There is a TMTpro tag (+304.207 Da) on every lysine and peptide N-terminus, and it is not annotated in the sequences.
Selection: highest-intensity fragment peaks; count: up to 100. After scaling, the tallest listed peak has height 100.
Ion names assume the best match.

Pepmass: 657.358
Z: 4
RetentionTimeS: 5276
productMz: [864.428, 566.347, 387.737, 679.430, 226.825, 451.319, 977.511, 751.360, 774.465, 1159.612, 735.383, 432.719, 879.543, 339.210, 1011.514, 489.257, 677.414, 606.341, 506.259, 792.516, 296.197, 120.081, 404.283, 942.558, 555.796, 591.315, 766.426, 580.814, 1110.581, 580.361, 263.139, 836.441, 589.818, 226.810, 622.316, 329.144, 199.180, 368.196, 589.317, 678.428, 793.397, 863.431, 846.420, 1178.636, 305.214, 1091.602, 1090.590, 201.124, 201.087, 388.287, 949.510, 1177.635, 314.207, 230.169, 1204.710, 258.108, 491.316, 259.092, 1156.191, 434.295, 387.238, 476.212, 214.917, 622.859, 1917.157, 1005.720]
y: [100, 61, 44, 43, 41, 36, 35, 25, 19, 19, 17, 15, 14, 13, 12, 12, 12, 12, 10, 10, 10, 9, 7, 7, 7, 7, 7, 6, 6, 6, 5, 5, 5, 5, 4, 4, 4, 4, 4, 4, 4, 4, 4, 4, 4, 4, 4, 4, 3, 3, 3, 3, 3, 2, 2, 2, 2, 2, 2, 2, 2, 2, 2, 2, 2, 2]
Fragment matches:
* 451.32 = y1
* 580.36 = y2
* 677.41 = y3
* 339.21 = y3 2+
* 774.47 = y4
* 387.74 = y4 2+
* 942.56 = y6
* 622.32 = b3
* 751.36 = b4
* 1011.51 = b6
* 1110.58 = b7
* 434.30 = y1-NH3
* 329.14 = internal-AEQ
* 476.21 = internal-AEQF
* 120.08 = F immonium
* 305.21 = tag ion
Putative IDs:
  MGEEIFVAEQFVPAPPEK	99%
Molecular formula: C109[13C]14H190N22[15N]4O34S; Monoisotopic mass: 2625.4010 Da; Intensity explained: 28%; Bond coverage: 9 of 17; Observed mass: 2625.403 Da
Further peaks fit a co-eluting peptide: VSDEELLSLIDK, charge 3, m/z 657.05; its peaks: b2 491.32, y2 566.35, b3 606.34, y3 679.43, b4 735.38, y4 792.52, b5 864.43, y5 879.54, b6 977.51, b7 1090.59

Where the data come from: The sample comes from Bdellovibrio bacteriovorus HD100. Sample details: strain: HD100 and K-12 MG1655; material: cell pellet; genotype: wild type; medium: Ca/HEPES buffer. Peptides were generated by digestion with trypsin. Data acquired on Orbitrap Fusion Lumos.